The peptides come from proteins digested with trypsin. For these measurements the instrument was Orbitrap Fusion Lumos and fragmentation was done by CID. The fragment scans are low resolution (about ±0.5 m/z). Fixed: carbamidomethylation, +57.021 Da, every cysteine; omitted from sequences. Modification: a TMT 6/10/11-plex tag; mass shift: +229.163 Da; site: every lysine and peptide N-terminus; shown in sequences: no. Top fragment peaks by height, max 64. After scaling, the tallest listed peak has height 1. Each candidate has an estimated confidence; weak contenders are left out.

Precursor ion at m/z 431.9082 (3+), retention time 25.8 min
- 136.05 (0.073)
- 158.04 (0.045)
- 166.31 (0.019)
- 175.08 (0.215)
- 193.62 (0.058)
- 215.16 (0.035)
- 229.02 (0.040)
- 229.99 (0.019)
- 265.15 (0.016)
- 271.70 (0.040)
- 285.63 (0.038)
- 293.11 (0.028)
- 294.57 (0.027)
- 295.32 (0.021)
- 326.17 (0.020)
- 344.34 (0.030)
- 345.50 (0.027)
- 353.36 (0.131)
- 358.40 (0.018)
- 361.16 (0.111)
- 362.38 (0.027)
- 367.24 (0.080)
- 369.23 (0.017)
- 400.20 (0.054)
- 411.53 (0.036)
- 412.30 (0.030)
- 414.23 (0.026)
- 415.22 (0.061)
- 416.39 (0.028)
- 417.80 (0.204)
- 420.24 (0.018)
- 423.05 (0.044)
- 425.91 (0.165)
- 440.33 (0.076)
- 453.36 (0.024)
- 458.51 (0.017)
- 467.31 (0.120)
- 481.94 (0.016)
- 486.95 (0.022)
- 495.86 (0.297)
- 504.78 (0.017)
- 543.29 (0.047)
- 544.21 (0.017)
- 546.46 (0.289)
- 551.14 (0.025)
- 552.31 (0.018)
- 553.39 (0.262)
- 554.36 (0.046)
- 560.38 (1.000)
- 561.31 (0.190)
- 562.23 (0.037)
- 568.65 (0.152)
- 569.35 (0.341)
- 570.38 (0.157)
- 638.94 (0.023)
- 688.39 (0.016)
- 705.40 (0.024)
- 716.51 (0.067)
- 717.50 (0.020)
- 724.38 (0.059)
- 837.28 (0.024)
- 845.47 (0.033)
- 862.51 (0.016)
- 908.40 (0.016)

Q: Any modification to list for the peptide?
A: No.

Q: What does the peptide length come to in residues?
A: Length: 9 residues.

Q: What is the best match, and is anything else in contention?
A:
#1 RALYEAGER - high

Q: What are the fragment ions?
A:
- Imm-Y, 136.05
- y1-NH3, 158.04
- y1, 175.08
- b1²⁺, 193.62
- y3, 361.16
- b4²⁺, 367.24
- y4-H2O, 414.23
- y4-NH3, 415.22
- prec-H2O³⁺, 425.91
- b2-NH3, 440.33
- b6²⁺, 467.31
- b7²⁺, 495.86
- y5-H2O, 543.29
- y5-H2O isotope, 544.21
- b3-NH3, 553.39
- b3-NH3 isotope, 554.36
- b8²⁺, 560.38
- y6, 724.38
- b5-NH3, 845.47
- b5, 862.51
- y8, 908.40

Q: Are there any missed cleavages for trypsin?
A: Missed after R1; count 1.

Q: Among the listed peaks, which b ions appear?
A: b1, b4, b5, b6, b7 and b8.

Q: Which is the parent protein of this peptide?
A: Annexin A1 (ANXA1, P04083), residues 204 to 212.

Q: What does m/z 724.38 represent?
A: Ion: y6. m/z: 724.38. Corresponds to the last 6 residues (YEAGER), charge 1+.